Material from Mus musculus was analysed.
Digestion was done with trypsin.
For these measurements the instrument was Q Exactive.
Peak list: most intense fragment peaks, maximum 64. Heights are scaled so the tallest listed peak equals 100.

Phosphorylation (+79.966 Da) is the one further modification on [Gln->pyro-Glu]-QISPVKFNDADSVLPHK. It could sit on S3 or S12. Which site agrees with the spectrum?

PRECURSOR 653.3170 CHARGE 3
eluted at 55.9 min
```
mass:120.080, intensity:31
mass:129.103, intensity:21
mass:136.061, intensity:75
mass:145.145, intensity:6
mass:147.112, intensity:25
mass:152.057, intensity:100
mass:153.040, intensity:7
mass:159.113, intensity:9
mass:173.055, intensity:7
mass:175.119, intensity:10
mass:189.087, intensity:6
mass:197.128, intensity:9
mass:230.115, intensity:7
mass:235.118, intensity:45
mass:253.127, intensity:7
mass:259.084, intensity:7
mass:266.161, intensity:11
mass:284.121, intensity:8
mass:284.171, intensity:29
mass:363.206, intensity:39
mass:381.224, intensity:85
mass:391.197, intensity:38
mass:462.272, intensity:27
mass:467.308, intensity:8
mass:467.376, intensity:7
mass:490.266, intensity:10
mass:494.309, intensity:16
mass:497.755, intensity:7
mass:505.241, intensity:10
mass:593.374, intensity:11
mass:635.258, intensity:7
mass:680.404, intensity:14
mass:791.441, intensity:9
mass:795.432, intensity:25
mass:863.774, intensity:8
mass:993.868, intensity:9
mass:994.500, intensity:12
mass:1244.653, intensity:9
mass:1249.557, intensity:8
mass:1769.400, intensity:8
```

The site that agrees with y6 at 680.404 and y7 at 795.432 is S3 and not S12. The site of modification is S3; the peptide is [Gln->pyro-Glu]-QIS[Phospho]PVKFNDADSVLPHK.

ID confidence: secure
Labelled peaks: Imm-F 120.080, y1-18 129.103, y1 147.112, a2 197.128, y2-18 266.161, y2 284.171, y3 381.224, b4-98 391.197, b5-98 490.266, y4 494.309, b9-98^2+ 497.755, internal KFND 505.241, y5 593.374, y6 680.404, y7 795.432, b9-98 994.500